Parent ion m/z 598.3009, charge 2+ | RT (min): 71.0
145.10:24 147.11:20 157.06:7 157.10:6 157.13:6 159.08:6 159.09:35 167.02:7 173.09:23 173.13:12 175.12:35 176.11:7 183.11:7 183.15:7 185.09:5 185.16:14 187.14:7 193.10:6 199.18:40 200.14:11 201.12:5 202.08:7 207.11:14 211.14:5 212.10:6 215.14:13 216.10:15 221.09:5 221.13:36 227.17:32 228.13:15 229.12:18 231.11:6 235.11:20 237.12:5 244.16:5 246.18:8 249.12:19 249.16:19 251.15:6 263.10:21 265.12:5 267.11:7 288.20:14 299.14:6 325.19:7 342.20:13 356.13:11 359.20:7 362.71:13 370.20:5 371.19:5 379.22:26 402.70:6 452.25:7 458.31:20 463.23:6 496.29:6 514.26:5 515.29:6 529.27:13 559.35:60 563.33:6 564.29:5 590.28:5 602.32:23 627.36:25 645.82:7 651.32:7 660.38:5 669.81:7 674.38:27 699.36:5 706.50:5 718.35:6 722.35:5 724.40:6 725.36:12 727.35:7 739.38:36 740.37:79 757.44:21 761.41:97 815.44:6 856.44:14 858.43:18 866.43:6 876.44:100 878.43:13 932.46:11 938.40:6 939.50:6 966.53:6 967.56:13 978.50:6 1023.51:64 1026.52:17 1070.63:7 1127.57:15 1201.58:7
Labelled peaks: y1 at 175.12 | y2 at 288.20 | y4 at 458.31 | y5 at 559.35 | y6 at 674.38 | y7 at 761.41 | y8 at 876.44 | y9 at 1023.51 | b2 at 173.09 | y8-18 at 858.43 | a2 at 145.10
Best candidate: ATFDSDTGLLR
Estimated probability: 99%
Runners-up: -
Mods: none | Monoisotopic mass: 1194.5881 Da | Intensity explained: 32% | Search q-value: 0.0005 | Protein: Alpha-mannosidase (Man2b1, F7FG85) | Location: 625-635 | Precursor neutral mass: 1194.587 Da | Residues the ladder does not order: A1-T2, G8-L9

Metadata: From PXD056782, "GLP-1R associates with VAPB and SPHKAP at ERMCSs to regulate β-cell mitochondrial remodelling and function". Source species: Rattus norvegicus. Conditions of this sample: material: beta cell line (insulinoma cells); extract: anti-FLAG co-immunoprecipitate, on-bead tryptic digest. enzyme=trypsin. The instrument in this experiment was Q Exactive; ions were fragmented by HCD.